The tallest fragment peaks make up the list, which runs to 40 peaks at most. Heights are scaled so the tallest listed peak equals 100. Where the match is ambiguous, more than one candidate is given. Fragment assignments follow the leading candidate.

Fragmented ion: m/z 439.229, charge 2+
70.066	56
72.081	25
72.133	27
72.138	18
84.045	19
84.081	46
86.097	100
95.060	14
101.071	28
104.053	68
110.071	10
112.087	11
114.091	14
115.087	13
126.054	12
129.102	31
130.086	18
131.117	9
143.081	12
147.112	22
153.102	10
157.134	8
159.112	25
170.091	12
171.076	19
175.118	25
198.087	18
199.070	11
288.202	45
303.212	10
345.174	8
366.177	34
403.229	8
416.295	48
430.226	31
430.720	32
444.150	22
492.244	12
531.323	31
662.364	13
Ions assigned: 84.045 imm(Q-NH3), 84.081 imm(K-NH3), 86.097 imm(L/I), 101.071 a1, 104.053 imm(M), 112.087 imm(R-NH3), 129.102 y1-H2O, 130.086 y1-NH3, 147.112 y1, 198.087 b2-H2O, 199.070 b2-NH3, 303.212 y2, 366.177 b6++, 416.295 y3, 430.226 precursor-H2O++, 430.720 precursor-NH3++, 444.150 b4-H2O, 531.323 y4, 662.364 y5
Top hit: QSMDLRK
Conf.: near certain, 99%
Cleavages seen: 5 of 6
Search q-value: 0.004
Protein match: ANTAR domain-containing protein (NITMOv2_1249, A0A0K2GAP7)
Protein's organism: Nitrospira moscoviensis
Precursor neutral mass: 876.443 Da
Order taken from the database: Q1-S2

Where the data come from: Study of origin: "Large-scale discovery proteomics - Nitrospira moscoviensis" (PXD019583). The sample derives from Nitrospira moscoviensis. The sample was digested using trypsin. The instrument in this experiment was Q Exactive.